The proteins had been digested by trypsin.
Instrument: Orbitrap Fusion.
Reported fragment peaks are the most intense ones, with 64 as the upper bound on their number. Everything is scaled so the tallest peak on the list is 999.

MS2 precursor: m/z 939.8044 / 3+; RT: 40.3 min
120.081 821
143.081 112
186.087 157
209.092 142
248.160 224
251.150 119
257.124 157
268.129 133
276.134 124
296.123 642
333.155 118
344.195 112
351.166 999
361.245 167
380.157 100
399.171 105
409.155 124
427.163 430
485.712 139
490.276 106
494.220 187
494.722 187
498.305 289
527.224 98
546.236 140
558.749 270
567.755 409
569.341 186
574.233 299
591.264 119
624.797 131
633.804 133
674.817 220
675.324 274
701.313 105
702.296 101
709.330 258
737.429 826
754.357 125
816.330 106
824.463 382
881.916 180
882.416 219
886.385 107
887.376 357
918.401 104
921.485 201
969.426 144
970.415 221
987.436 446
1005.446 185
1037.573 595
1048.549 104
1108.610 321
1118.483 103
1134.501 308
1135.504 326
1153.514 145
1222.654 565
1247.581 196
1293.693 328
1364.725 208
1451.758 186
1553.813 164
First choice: QPSMFQNATFLTSAANAVNSPAAHLTK
Chance of being right: 0.99
Monoisotopic mass: 2816.3916 Da; Backbone bonds with an ion: 14 of 26; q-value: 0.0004; Order not shown by the fragments: Q1-F5, Q6-T9, F10-T12, V18-N19, P21-A22, T26-K27
Fragment matches: y7 (737.429) | Imm-F (120.081) | b3-NH3 (296.123) | y10 (1037.573) | y12 (1222.654) | b9-H2O (987.436) | b4-NH3 (427.163) | y8 (824.463) | b8-NH3 (887.376) | y13 (1293.693) | b10-H2O isotope (1135.504) | y11 (1108.610) | b10-H2O (1134.501) | b5-NH3 (574.233) | y4 (498.305) | y2 (248.160) | y14 (1364.725) | y9-NH3 (921.485) | b11-H2O (1247.581) | y5 (569.341) | y15 (1451.758) | b9 (1005.446) | y3 (361.245) | int AAN (257.124) | int NA (186.087) | b2-NH3 (209.092) | int FQ (276.134) | int HL (251.150) | b5 (591.264) | int AA (143.081) | b8-H2O (886.385) | int PAAHL (490.276) | b7-NH3 (816.330) | b6-H2O (701.313) | b6-NH3 (702.296)